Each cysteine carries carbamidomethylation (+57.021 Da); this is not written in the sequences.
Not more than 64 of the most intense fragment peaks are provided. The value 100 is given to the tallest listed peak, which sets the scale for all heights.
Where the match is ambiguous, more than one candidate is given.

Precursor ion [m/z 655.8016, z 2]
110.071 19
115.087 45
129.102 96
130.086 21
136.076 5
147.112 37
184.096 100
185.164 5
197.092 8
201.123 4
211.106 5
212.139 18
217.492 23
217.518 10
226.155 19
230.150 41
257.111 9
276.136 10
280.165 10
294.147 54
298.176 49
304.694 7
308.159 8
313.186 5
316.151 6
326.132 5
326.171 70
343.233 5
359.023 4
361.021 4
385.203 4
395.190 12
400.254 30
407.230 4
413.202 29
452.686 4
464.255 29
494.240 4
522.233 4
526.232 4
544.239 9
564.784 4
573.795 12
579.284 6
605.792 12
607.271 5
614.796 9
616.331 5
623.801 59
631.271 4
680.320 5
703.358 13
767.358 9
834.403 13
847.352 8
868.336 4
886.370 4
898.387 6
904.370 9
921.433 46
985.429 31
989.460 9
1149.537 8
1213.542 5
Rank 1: PK[Succinyl]SMSTDGLM[Oxidation]K, 90%
Molecular formula: C53H91N13O21S2; Theoretical neutral mass: 1309.5894 Da; Mass error: -0.6 ppm; Bonds covered: 10 of 10; Species: Mus musculus; Neutral mass: 1309.589 Da
Peak annotations: 129.102 y1-H2O, 130.086 y1-NH3, 147.112 y1, 230.150 y2-CH4SO, 276.136 y2-H2O, 294.147 y2, 298.176 a2, 308.159 b2-H2O, 326.171 b2, 343.233 y3-CH4SO, 385.203 a3, 395.190 b3-H2O, 400.254 y4-CH4SO, 407.230 y3, 413.202 b3, 452.686 b8 2+, 464.255 y4, 526.232 b4-H2O, 544.239 b4, 579.284 y5, 607.271 y10 2+, 616.331 y6-CH4SO, 623.801 parent-CH4SO 2+, 631.271 b5, 680.320 y6, 703.358 y7-CH4SO, 767.358 y7, 834.403 y8-CH4SO, 847.352 b7, 886.370 b8-H2O, 898.387 y8, 904.370 b8, 921.433 y9-CH4SO, 985.429 y9, 1149.537 y10-CH4SO, 1213.542 y10

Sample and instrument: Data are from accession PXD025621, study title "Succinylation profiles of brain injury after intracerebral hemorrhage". Biological source: Mus musculus. Recorded for this sample: strain: C57BL/6; material: brain tissue; treatment: sham (saline injection); time: 3 days after surgery; extract: succinyllysine-enriched peptides. For digestion, trypsin was used. The measurements used Q Exactive HF as the mass spectrometer and HCD for fragmentation.